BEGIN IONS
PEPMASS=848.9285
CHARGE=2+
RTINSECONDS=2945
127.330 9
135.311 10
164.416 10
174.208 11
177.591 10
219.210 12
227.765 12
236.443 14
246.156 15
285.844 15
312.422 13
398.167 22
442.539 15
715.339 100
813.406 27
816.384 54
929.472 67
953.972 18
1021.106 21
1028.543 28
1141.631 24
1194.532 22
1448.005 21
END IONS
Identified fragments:
246.156 y2+
398.167 internal PGGGE
715.339 y6+
813.406 y16++
816.384 y7+
929.472 y8+
1028.543 y9+
1141.631 y10+
Match: APGGGESIVLTPDQEAR (90%)
Precursor mass error: -0.2 ppm
Bonds covered: 7 of 16
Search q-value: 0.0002
From protein: ATP phosphoribosyltransferase regulatory subunit (hisZ, A0A2K8U9S3)
Residues: 390-406
Measured neutral mass: 1695.842 Da
Residues the ladder does not order: P2-S7, P12-E15, A16-R17

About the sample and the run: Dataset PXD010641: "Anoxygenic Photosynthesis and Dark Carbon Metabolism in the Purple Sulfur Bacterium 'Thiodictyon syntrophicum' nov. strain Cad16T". Organism of origin: Candidatus Thiodictyon syntrophicum str. Cad16. Recorded for this sample: strain: Cad16T; genome: GCA_002813775.1; material: cells from in situ dialysis bag culture; medium: autotrophic Pfennig's medium II; setting: Lake Cadagno chemocline, in situ. The protease used was trypsin. These are HCD spectra acquired on Q Exactive.